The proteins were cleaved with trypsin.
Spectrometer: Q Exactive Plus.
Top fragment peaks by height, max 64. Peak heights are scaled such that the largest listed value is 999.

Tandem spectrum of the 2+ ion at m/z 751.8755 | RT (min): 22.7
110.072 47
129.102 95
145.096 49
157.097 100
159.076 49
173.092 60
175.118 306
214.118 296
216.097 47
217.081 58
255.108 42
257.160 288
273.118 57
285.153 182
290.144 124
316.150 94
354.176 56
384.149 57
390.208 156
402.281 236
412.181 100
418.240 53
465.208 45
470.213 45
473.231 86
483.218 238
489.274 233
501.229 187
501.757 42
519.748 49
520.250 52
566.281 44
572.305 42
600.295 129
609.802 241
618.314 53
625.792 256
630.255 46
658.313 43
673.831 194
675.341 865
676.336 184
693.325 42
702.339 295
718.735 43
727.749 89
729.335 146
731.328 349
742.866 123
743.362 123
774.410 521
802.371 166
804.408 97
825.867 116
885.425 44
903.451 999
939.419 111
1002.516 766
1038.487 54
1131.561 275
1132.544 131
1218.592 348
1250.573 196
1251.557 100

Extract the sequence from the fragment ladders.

The neutral mass of the precursor (m/z 751.8755, 2+) is 1501.736 Da.

y fragments, read from the C-terminus, starting with one water and one proton (19.018):
y1 175.118: +156.100 = R
y2 290.144: +115.026 = D
y3 418.240: +128.096 = K
y4 489.274: +71.034 = A
y5 618.314: +129.040 = E
y6 675.341: +57.027 = G
y7 774.410: +99.069 = V
y8 903.451: +129.041 = E
y9 1002.516: +99.065 = V
y10 1131.561: +129.045 = E
y11 1218.592: +87.031 = S
The gap from the last y ion to the whole peptide (MH+) is 284.15, which corresponds to possibly Q + R

b series from the N-terminal end, starting value H+ (1.007):
b(n) 157.097: +156.090 = possibly R, or G + V
b(n) 214.118: +57.021 = G
b(n) 285.153: +71.035 = A
b(n) 501.229: +216.076 = possibly D + T, or E + S
b(n) 600.295: +99.066 = V
b(n) 729.335: +129.040 = E
b(n) 885.425: +156.090 = possibly R, or G + V

Partial sequence: [156.090]GASEVEVGEAKDR.

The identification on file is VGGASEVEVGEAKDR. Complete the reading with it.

156.090 = VG (calculated 156.090)
The peptide's calculated mass is 1501.737 Da.

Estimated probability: 0.99
Labelled peaks: 175.118 [y1]; 290.144 [y2]; 418.240 [y3]; 489.274 [y4]; 618.314 [y5]; 675.341 [y6]; 774.410 [y7]; 903.451 [y8]; 1002.516 [y9]; 501.757 [y9^2]; 1131.561 [y10]; 566.281 [y10^2]; 1218.592 [y11]; 609.802 [y11^2]; 673.831 [y13^2]; 702.339 [y14^2]; 157.097 [b2]; 214.118 [b3]; 285.153 [b4]; 501.229 [b6]; 600.295 [b7]; 729.335 [b8]; 885.425 [b10]; 273.118 [y2-NH3]; 658.313 [y6-NH3]; 693.325 [y14-H2O^2]; 354.176 [b5-H2O]; 483.218 [b6-H2O]; 129.102 [a2]; 257.160 [a4]; 473.231 [a6]; 572.305 [a7]; 742.866 [prec-H2O^2]; 743.362 [prec-NH3^2]; 159.076 [int. AS]; 216.097 [int. GAS]; 217.081 [int. SE]; 316.150 [int. SEV]